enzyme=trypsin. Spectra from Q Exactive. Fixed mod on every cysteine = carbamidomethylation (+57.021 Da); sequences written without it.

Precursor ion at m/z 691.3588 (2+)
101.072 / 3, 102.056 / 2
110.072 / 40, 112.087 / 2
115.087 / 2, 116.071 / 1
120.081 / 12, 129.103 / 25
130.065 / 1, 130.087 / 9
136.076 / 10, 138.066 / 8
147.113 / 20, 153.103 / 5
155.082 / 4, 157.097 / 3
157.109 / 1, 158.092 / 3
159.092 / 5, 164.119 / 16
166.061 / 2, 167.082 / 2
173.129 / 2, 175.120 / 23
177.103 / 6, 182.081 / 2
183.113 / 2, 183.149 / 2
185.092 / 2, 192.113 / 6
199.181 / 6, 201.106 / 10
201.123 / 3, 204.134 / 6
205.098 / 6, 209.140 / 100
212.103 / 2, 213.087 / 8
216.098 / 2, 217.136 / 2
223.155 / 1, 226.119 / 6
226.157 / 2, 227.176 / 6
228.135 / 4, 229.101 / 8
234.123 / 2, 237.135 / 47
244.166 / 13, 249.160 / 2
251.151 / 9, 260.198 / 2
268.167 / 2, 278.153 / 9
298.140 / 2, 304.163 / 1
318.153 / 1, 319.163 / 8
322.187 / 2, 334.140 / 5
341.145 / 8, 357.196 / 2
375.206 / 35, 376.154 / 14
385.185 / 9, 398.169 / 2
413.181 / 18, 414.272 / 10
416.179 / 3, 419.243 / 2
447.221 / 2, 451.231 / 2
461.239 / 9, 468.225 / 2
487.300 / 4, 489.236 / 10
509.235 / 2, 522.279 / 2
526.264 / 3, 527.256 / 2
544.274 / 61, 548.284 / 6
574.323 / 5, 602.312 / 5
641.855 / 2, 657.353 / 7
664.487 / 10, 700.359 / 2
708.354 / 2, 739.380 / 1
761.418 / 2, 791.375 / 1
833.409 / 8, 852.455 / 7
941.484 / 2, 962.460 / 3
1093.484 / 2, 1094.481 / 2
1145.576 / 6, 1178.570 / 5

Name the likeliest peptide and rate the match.
HVPDYLLPQDGK
Reliability: 99%

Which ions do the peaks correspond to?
{"a2": 209.140, "y5": 544.274, "b2": 237.135, "imm H": 110.072, "y1-H2O": 129.103, "y1": 147.113, "internal PDY": 376.154, "imm Y": 136.076, "internal PDYL": 489.236, "y1-NH3": 130.087, "internal PQD": 341.145, "y3": 319.163, "internal PD": 213.087, "y6": 657.353, "internal LL": 227.176, "internal PQ": 226.119, "y2": 204.134, "internal LL-CO": 199.181, "y10": 1145.576, "b10": 1178.570, "y5-H2O": 526.264, "imm Q": 101.072, "y4": 447.221, "internal PD-CO": 185.092, "internal PQDG": 398.169, "y5-NH3": 527.256}

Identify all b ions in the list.
b2 and b10.

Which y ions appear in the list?
y1, y2, y3, y4, y5, y6 and y10.

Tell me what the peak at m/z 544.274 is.
m/z 544.274 is assigned as y5, that is, the last 5 residues (PQDGK), charge 1+.